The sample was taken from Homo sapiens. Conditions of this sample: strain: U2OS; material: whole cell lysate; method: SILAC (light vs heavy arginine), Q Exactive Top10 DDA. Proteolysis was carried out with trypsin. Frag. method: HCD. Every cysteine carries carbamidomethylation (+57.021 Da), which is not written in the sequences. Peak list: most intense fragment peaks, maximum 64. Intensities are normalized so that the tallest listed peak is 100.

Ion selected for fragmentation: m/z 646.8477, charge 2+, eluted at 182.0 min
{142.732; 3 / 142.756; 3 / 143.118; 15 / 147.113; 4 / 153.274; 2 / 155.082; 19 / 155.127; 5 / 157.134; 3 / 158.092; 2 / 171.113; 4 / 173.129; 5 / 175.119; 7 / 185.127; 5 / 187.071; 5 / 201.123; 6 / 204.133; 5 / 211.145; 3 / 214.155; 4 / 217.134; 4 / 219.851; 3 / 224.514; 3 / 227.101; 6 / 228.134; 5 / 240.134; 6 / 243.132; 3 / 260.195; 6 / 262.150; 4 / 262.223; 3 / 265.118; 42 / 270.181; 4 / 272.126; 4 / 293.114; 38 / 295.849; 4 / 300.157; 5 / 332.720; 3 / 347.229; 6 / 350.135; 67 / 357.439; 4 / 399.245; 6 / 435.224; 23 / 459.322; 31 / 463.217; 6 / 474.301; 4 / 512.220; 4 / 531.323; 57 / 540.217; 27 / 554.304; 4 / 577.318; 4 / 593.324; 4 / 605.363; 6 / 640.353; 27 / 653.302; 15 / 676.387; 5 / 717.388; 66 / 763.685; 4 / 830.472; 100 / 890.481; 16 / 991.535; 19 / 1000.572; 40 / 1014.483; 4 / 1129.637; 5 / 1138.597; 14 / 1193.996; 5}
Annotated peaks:
175.12: y1 +R
262.15: y2 +S
474.30: y4 +VL
531.32: y5 +G
717.39: y7 +AN[+0.9840]
830.47: y8 +L
1000.57: y10 +GI
1129.64: y11 +E
293.11: b2 +YE
350.14: b3 +G
463.22: b4 +I
158.09: y1-NH3
265.12: a2
435.22: a4
143.12: GI-CO internal
157.13: LA-CO internal
171.11: GI internal
173.13: LS-CO internal
185.13: LA internal
187.07: EG internal
201.12: LS internal
270.18: GVL internal
272.13: N[+0.9840]GV internal
300.16: EGI internal
Rank 1: YEGILAN[+0.9840]GVLSR, confident
Theoretical neutral mass: 1291.6772 Da | Mass error: +2.8 ppm | Explained intensity: 63% | Cleavages seen: 9 of 11 | Protein: Discoidin, CUB and LCCL domain-containing protein 1 (DCBLD1, Q8N8Z6) | Residues: 228-239 | Order not fixed by the main ion series: A6-N7, V9-L10